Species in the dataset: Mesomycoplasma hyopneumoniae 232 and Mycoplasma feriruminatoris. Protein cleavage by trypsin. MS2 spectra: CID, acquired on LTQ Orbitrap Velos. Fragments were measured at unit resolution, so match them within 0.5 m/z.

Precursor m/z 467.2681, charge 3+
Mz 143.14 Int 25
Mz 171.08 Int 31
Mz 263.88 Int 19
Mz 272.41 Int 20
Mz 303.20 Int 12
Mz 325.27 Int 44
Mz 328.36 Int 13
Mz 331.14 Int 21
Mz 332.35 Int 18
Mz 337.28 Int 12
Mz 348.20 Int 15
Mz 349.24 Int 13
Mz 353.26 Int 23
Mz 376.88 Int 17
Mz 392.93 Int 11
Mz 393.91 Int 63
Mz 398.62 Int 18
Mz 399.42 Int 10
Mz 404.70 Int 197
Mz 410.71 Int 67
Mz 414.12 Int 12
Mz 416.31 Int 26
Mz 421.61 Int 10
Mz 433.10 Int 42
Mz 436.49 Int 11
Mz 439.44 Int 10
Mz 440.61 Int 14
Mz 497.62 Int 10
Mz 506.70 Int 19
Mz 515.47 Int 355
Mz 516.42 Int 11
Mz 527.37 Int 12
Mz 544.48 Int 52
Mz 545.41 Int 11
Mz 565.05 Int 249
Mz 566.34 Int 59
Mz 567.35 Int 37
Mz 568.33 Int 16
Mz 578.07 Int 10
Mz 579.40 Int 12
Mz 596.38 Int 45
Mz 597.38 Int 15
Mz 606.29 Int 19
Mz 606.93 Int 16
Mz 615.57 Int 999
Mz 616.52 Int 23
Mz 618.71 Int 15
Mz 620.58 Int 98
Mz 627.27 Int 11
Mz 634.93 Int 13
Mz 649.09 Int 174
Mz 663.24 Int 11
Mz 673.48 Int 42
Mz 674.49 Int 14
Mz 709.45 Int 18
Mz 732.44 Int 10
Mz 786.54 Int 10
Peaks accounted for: {"y3": 416.31, "y4": 544.48, "y5": 673.48, "y6(2+)": 393.91, "y8(2+)": 515.47, "y9(2+)": 565.05, "y10(2+)": 615.57, "y10(3+)": 410.71, "b2": 171.08, "b3": 272.41, "y10-H2O(3+)": 404.70, "b4-H2O": 353.26, "b6-H2O": 596.38, "a2": 143.14, "y4 13C": 545.41, "b6-H2O 13C": 597.38, "y5 13C": 674.49}
Top candidate: GLTVNELEQLRK, 0.99
Modifications: none
Elemental formula: C60H106N18O20
Calculated mass: 1398.7831 Da
Explained intensity: 71%
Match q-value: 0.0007
Taxon: Mesomycoplasma hyopneumoniae
Precursor neutral mass: 1398.782 Da
Stretches of unproven order: G1-L2, N5-E6, L10-K12